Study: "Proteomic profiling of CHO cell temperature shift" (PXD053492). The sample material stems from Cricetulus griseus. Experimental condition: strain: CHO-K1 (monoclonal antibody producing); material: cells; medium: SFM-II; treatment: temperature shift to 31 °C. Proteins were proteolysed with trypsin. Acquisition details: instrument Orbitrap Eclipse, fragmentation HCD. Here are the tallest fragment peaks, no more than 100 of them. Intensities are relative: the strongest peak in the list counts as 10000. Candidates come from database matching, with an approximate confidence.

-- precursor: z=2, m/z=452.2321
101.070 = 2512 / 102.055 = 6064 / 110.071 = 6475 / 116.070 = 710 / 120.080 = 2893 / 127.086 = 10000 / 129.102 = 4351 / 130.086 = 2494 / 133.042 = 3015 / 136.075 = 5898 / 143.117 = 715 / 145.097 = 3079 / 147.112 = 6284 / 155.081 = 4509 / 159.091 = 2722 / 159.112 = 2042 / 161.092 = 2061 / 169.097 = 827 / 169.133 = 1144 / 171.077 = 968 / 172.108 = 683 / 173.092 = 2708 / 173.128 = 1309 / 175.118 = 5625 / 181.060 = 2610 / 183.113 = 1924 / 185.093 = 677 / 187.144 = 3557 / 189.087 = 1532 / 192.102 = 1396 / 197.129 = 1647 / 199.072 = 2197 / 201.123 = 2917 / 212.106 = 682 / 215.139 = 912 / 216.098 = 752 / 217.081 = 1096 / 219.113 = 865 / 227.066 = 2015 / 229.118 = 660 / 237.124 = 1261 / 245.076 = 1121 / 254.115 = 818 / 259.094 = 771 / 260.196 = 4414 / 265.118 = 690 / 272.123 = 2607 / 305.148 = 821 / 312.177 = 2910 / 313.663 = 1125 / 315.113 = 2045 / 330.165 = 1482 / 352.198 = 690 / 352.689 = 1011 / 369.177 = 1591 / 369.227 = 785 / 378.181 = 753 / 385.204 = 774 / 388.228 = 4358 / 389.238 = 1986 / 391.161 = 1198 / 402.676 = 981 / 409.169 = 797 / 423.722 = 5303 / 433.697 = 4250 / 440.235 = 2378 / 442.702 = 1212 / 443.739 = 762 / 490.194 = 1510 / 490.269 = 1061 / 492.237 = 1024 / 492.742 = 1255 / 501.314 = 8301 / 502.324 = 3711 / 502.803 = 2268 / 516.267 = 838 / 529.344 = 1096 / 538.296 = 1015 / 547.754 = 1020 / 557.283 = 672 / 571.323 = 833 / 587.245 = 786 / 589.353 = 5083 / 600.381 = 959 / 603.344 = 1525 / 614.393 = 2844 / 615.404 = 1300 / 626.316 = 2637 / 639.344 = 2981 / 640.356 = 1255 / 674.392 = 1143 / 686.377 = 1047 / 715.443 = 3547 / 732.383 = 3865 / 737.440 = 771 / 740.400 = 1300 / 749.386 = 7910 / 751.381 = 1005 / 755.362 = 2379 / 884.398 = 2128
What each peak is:
147.112 → y1 +K
260.196 → y2 +I
389.238 → y3 +E
502.324 → y4 +L
589.353 → y5 +S
749.386 → y6 +C(cam)
423.722 → y7^2 +P
155.081 → b2 +GP
315.113 → b3 +C(cam)
129.102 → y1-18
130.086 → y1-17
127.086 → a2
330.165 → internal SLE
490.194 → internal C(cam)SLE
587.245 → internal PC(cam)SLE
102.055 → E immonium
133.042 → C(cam) immonium
Best candidate: GPC(cam)SLEIK [0.99]
Mods: carbamidomethylation on C3; Formula: C38H66N10O13S; Precursor mass error: -3.9 ppm; Explained intensity: 32%; Backbone bonds with an ion: 7 of 7; Order not shown by the fragments: none
Looks chimeric with: TSTILAAAR, 2+, precursor 452.27. Ions: y1 175.118, b2 189.087, y4 388.228, y5 501.314, y6 614.393, y7 715.443